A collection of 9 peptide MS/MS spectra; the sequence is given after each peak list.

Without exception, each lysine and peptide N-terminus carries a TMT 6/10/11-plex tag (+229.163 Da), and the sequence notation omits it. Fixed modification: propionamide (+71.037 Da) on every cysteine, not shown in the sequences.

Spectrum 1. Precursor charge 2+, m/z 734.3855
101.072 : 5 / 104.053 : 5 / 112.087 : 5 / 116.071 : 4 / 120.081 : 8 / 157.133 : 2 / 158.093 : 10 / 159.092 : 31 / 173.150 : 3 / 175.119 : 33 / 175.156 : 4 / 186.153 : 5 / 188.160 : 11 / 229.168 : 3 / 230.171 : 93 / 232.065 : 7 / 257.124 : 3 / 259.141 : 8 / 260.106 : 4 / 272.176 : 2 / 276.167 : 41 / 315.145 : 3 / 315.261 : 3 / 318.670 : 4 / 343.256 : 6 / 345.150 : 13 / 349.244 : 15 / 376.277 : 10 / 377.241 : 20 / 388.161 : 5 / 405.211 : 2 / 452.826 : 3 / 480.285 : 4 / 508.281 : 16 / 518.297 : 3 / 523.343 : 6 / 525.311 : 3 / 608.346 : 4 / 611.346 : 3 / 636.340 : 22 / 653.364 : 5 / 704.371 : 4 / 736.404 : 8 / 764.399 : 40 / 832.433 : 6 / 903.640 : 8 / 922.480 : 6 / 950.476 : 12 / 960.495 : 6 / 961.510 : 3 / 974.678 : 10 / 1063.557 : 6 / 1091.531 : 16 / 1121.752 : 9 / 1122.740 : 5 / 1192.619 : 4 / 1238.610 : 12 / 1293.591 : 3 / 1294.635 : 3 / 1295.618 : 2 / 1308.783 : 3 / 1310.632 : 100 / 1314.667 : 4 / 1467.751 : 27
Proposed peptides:
  FMQQWLETR	almost certain, 99%
Peak identities:
- 101.07: immonium Q
- 104.05: immonium M
- 112.09: immonium R-NH3
- 120.08: immonium F
- 158.09: y1-NH3
- 159.09: immonium W
- 175.12: y1
- 230.17: intact tag
- 257.12: int(QQ)
- 259.14: y2-NH3
- 260.11: int(MQ)
- 276.17: y2
- 315.15: int(QW)
- 349.24: a1
- 377.24: b1
- 405.21: y3
- 480.29: a2
- 508.28: b2
- 518.30: y4
- 608.35: a3
- 636.34: b3
- 704.37: y5
- 736.40: a4
- 764.40: b4
- 832.43: y6
- 922.48: a5
- 950.48: b5
- 960.50: y7
- 1063.56: b6
- 1091.53: y8
- 1192.62: b7

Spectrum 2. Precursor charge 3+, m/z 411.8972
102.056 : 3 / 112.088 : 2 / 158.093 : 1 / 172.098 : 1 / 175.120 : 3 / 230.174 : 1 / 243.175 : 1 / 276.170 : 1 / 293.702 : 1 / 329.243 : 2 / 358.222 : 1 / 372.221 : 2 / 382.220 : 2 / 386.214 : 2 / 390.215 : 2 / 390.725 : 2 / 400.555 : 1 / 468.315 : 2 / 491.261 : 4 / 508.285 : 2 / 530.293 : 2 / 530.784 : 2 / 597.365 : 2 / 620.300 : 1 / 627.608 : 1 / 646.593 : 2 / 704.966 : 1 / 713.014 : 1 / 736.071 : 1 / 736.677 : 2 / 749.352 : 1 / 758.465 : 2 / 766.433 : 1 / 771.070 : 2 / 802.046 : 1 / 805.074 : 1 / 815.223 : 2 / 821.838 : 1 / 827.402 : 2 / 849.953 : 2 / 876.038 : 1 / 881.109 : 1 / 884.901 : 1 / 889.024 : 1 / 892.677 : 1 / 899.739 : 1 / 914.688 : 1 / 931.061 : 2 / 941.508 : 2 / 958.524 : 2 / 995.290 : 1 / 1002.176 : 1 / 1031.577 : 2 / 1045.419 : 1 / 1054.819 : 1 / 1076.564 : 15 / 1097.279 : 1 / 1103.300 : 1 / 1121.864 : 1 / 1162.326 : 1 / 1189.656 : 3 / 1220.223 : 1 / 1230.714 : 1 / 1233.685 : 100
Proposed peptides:
  VREETNTR	highly likely, 90%
Peak identities:
- 102.06: immonium E
- 112.09: immonium R-NH3
- 158.09: y1-NH3
- 175.12: y1
- 230.17: intact tag
- 243.18: b2++
- 276.17: y2
- 329.24: b1
- 372.22: b4++
- 390.22: y3
- 468.32: b2-NH3
- 491.26: y4
- 530.29: b7++
- 597.37: b3-NH3
- 620.30: y5
- 749.35: y6
- 941.51: b6-NH3
- 958.52: b6
- 1233.69: prec

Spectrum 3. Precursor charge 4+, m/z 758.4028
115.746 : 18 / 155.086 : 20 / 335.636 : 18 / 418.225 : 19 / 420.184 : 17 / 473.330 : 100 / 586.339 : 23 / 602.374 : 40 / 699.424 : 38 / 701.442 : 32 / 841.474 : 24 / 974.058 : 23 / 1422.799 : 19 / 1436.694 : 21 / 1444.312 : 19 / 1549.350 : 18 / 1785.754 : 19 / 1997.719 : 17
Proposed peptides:
  LDQLFEM[Oxidation]ADQYQYQVVLVEPK	highly likely, 90%
Peak identities:
- 473.33: y2
- 586.34: b3
- 602.37: y3
- 699.42: b4
- 701.44: y4
- 1436.69: b10

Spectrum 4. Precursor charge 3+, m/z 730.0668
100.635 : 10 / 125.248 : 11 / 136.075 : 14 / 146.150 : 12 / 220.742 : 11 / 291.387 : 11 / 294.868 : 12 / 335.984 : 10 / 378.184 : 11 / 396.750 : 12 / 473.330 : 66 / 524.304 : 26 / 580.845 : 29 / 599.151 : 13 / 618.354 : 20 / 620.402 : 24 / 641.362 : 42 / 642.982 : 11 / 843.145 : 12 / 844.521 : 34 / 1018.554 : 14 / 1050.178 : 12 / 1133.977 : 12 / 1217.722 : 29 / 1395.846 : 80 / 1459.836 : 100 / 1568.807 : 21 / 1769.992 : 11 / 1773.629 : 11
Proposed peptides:
  TCLLICYTTNAFPK	highly likely, 90%
Peak identities:
- 136.08: immonium Y
- 473.33: y2
- 618.35: b3
- 620.40: y3
- 844.52: b5
- 1018.55: b6
- 1568.81: b11

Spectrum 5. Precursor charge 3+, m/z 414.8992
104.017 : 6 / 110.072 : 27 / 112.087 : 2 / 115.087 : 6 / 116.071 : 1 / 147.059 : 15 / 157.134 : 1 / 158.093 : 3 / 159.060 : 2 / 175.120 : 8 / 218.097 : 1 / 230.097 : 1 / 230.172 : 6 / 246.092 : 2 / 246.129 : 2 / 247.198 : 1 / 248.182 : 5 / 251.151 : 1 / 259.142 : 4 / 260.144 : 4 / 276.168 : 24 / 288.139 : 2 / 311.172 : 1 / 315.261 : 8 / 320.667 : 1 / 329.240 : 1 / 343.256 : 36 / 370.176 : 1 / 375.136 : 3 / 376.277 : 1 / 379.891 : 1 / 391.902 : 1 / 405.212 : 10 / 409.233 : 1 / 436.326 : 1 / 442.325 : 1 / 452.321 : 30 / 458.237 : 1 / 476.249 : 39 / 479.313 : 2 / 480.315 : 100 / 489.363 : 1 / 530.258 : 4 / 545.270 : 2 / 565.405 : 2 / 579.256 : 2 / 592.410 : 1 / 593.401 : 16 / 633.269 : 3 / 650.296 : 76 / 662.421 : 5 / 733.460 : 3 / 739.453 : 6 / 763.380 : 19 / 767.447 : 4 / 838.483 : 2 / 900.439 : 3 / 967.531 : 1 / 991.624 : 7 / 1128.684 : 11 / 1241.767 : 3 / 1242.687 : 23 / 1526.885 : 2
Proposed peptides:
  LHLCAETR	almost certain, 99%
Peak identities:
- 110.07: immonium H
- 112.09: immonium R-NH3
- 158.09: y1-NH3
- 175.12: y1
- 218.10: int(CA-CO)
- 230.17: intact tag
- 246.09: int(CA)
- 251.15: int(HL)
- 259.14: y2-NH3
- 260.14: int(LC-CO)
- 276.17: y2
- 288.14: int(LC)
- 315.26: a1
- 343.26: b1
- 375.14: int(CAE)
- 405.21: y3
- 452.32: a2
- 458.24: y4-H2O
- 476.25: y4
- 480.32: b2
- 565.41: a3
- 593.40: b3
- 633.27: y5-NH3
- 650.30: y5
- 739.45: a4
- 763.38: y6
- 767.45: b4
- 838.48: b5
- 900.44: y7
- 967.53: b6
- 1242.69: prec

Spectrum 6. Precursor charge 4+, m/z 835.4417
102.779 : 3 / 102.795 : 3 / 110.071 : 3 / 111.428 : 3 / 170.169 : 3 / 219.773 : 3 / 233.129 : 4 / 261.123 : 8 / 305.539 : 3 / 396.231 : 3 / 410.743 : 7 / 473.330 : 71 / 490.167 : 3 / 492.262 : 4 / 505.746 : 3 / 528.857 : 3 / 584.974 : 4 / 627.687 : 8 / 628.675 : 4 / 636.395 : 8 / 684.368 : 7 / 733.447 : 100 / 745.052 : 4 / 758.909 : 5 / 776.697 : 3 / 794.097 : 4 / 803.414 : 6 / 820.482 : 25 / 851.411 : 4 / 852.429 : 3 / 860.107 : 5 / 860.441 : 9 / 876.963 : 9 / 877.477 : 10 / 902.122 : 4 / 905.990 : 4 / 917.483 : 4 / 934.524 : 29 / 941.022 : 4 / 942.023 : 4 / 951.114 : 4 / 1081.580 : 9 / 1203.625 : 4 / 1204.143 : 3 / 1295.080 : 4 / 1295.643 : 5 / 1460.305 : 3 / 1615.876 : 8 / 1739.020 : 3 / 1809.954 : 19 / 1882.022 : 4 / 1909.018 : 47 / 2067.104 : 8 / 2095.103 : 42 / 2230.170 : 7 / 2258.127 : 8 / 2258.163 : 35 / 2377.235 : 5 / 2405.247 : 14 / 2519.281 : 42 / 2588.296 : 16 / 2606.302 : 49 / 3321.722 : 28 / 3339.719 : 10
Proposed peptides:
  FDFPDELRPAVVHGVWYFNSPYPK	almost certain, 99%
Peak identities:
- 110.07: immonium H
- 233.13: int(PY-CO)
- 261.12: int(PY)
- 410.74: y5++
- 473.33: y2
- 492.26: b2
- 584.97: b13+++
- 636.40: y3
- 733.45: y4
- 758.91: b11++
- 820.48: y5
- 851.41: b5
- 876.96: b13++
- 917.48: y6-NH3
- 934.52: y6
- 1081.58: y7
- 1615.88: b12
- 1809.95: b14
- 1909.02: b15
- 2067.10: a16
- 2095.10: b16
- 2230.17: a17
- 2258.16: b17
- 2377.24: a18
- 2405.25: b18
- 2519.28: b19
- 2588.30: b20-H2O
- 2606.30: b20

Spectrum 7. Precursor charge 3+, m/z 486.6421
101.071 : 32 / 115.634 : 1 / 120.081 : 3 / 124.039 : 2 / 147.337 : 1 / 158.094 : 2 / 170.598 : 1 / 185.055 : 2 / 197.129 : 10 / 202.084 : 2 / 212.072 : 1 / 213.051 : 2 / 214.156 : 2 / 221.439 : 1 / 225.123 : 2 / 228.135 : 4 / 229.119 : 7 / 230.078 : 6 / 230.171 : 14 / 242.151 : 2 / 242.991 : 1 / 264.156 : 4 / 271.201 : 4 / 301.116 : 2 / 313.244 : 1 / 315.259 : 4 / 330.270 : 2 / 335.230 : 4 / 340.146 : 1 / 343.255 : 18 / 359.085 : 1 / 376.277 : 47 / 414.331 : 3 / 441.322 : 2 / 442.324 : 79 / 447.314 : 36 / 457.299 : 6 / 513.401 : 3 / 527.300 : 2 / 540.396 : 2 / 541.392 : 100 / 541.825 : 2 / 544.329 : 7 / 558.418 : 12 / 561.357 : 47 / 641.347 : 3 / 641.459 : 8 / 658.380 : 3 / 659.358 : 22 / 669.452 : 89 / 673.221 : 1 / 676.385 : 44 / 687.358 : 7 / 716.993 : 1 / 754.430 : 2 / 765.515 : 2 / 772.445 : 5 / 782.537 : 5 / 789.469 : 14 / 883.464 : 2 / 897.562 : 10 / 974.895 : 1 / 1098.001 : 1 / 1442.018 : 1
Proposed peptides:
  LVVQIDNAK	almost certain, 99%
Peak identities:
- 101.07: immonium Q
- 202.08: int(DN-CO)
- 214.16: int(QI-CO)
- 228.14: int(VQ)
- 229.12: int(ID)
- 230.08: int(DN)
- 230.17: intact tag
- 242.15: int(QI)
- 301.12: int(DNA)
- 315.26: a1
- 343.26: b1
- 376.28: y1
- 414.33: a2
- 442.32: b2
- 447.31: y2
- 513.40: a3
- 541.39: b3
- 544.33: y3-NH3
- 561.36: y3
- 641.46: a4
- 658.38: y4-H2O
- 659.36: y4-NH3
- 669.45: b4
- 676.39: y4
- 765.52: b5-NH3
- 772.45: y5-NH3
- 782.54: b5
- 789.47: y5
- 897.56: b6

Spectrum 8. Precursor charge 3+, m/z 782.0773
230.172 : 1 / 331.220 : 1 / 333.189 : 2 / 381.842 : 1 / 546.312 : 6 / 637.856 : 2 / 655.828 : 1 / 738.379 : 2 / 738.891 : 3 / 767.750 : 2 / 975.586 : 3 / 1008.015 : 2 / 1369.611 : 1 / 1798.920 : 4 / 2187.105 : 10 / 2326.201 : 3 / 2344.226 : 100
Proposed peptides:
  TSGAPPESNPSDVKGEGTR	highly likely, 90%
Peak identities:
- 230.17: intact tag
- 331.22: b1
- 333.19: y3
- 546.31: b4
- 637.86: y10++
- 975.59: y7
- 1798.92: y15
- 2344.23: prec

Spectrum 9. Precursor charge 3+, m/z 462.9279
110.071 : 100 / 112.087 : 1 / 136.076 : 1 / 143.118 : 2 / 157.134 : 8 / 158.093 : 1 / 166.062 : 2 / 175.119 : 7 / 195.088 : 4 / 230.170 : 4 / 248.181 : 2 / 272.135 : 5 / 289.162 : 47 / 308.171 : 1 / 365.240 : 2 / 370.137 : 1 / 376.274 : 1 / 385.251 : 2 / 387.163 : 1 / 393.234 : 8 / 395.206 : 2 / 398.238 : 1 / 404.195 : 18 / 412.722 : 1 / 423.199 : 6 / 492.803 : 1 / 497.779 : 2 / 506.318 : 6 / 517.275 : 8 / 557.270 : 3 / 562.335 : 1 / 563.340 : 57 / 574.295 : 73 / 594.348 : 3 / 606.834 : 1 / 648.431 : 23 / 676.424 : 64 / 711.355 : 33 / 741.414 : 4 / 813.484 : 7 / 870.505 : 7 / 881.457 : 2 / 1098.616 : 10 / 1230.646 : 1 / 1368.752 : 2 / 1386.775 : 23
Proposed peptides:
  YLGLHGLDNR	almost certain, 99%
Peak identities:
- 110.07: immonium H
- 112.09: immonium R-NH3
- 136.08: immonium Y
- 158.09: y1-NH3
- 175.12: y1
- 195.09: int(HG)
- 230.17: intact tag
- 272.14: y2-NH3
- 289.16: y2
- 308.17: int(GLH)
- 365.24: a1
- 387.16: y3-NH3
- 393.23: b1
- 398.24: b5-H2O++
- 412.72: y7++
- 423.20: int(HGLD)
- 497.78: y9++
- 506.32: b2
- 517.28: y4
- 557.27: y5-NH3
- 563.34: b3
- 574.30: y5
- 606.83: b9++
- 648.43: a4
- 676.42: b4
- 711.36: y6
- 813.48: b5
- 870.51: b6
- 881.46: y8
- 1098.62: b8
- 1386.78: prec

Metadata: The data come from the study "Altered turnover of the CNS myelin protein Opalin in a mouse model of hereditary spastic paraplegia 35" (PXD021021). The sample was prepared from Mus musculus. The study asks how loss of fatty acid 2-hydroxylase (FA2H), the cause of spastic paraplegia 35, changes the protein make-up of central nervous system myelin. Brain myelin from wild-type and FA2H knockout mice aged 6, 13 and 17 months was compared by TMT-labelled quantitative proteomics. Enzymatic digestion was performed using trypsin. Analysis was carried out on LTQ Orbitrap Velos. The peak lists were processed by MaxQuant, which moves fragments of known charge to their 1+ m/z.